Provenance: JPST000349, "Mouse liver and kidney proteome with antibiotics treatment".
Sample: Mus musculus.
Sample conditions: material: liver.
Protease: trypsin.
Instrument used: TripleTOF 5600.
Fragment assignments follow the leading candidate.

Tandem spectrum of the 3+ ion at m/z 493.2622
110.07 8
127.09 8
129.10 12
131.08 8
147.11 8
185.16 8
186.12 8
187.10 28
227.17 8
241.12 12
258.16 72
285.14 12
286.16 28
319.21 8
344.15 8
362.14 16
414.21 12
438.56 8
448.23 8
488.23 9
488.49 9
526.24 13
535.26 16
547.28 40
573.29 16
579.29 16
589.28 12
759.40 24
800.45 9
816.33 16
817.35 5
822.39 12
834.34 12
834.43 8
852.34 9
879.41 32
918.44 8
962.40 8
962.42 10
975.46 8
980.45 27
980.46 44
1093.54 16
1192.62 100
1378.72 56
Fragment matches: 1192.62 = y11; 258.16 = a2; 1378.72 = y12; 980.46 = y9; 547.28 = y10^2; 879.41 = y8; 286.16 = b2; 579.29 = y5; 1093.54 = y10; 129.10 = y1-18; 822.39 = y7; 147.11 = y1; 448.23 = y4
Likeliest peptide: VWVLTGDKMETAK
Confidence in the match: 99%
PTMs: none
Calculated mass: 1476.7647 Da
Intensity explained: 54%
Backbone bonds with an ion: 9 of 12
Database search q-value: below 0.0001
Protein's organism: Mus musculus